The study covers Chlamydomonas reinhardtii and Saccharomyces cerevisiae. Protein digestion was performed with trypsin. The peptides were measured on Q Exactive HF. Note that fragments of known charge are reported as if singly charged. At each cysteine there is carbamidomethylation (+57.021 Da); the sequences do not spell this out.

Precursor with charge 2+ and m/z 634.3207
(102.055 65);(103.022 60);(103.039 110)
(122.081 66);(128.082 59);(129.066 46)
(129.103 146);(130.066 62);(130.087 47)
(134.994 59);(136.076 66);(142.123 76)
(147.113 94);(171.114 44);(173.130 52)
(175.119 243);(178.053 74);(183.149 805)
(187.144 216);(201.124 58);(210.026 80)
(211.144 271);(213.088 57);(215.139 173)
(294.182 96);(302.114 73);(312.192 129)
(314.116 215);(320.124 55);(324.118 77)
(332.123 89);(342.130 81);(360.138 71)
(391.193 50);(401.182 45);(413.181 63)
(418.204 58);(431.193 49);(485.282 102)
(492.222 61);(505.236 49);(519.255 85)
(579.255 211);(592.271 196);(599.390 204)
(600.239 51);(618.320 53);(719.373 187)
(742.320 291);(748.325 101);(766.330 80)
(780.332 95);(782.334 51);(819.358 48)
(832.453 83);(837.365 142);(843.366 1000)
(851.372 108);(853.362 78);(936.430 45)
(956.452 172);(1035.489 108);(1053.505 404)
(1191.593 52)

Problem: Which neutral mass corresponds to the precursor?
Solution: 1266.627 Da, calculated as (m/z − 1.00728) × 2.

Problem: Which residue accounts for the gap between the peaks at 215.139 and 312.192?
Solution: Subtraction gives 97.053, which matches the residue mass of proline (P) (97.053).

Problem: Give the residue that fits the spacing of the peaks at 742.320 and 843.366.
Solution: The two peaks differ by 101.046; this matches threonine (T), residue mass 101.048.

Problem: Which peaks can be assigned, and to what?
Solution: 147.113 (y1+ +K), 492.222 (y4+ +CNA), 579.255 (y5+ +S), 742.320 (y6+ +Y), 843.366 (y7+ +T), 956.452 (y8+ +I), 1053.505 (y9+ +P), 215.139 (b2+ +LT), 312.192 (b3+ +P), 129.103 (y1-H2O+), 130.087 (y1-NH3+), 201.124 (y2-NH3+), 413.181 (y7-H2O++), 1035.489 (y9-H2O+), 294.182 (b3-H2O+), 187.144 (a2+), 136.076 (imm. Y)

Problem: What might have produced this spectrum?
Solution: LTPITYSCNAK
Assignment confidence: 99%